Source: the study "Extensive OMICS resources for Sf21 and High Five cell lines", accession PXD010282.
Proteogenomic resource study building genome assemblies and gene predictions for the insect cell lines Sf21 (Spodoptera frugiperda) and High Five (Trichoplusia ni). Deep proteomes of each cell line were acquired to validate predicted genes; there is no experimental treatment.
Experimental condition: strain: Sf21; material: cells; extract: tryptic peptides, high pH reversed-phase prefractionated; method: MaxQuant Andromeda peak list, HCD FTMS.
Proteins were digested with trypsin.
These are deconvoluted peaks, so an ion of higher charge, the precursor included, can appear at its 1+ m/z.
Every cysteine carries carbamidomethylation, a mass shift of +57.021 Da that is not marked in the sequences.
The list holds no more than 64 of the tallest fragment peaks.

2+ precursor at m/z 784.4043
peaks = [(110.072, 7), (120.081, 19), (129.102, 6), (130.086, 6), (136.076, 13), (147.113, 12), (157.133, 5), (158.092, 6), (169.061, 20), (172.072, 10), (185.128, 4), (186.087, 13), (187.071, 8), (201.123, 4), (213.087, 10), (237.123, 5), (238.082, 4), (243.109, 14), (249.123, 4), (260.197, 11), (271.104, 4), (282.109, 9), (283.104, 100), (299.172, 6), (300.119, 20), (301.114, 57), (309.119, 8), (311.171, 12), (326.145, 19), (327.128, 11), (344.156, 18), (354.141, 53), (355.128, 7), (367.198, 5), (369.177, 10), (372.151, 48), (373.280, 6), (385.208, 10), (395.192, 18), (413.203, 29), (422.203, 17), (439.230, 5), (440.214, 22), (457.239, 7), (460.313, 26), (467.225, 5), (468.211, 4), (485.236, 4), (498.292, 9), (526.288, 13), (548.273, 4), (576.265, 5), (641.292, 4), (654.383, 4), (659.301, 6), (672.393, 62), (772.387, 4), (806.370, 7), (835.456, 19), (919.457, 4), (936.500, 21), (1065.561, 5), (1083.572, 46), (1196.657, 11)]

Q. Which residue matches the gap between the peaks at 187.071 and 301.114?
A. gap=114.043; residue=asparagine (N); residue mass=114.043

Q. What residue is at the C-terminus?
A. Lysine, i.e. K.

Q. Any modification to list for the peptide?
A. No modification to report.

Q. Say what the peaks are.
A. 147.113 = y1+, 260.197 = y2+, 373.280 = y3+, 460.313 = y4+, 672.393 = y6+, 835.456 = y7+, 936.500 = y8+, 1083.572 = y9+, 1196.657 = y10+, 187.071 = b2+, 301.114 = b3+, 372.151 = b4+, 485.236 = b5+, 129.102 = y1-H2O+, 130.086 = y1-NH3+, 654.383 = y6-H2O+, 1065.561 = y9-H2O+, 169.061 = b2-H2O+, 283.104 = b3-H2O+, 354.141 = b4-H2O+, 355.128 = b4-NH3+, 467.225 = b5-H2O+, 468.211 = b5-NH3+, 344.156 = a4+, 457.239 = a5+, 157.133 = AI-CO internal, 158.092 = NA-CO internal, 172.072 = GN internal, 185.128 = AI internal, 186.087 = NA internal, 201.123 = SL internal, 213.087 = PD internal, 243.109 = GNA internal, 249.123 = FT internal, 282.109 = PDS-H2O internal, 299.172 = NAI internal, 300.119 = PDS internal, 413.203 = PDSL internal, 526.288 = PDSLI internal, 120.081 = imm(F), 136.076 = imm(Y)

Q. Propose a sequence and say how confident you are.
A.
1. EGNAIFTYPDSLIK: near certain, 99%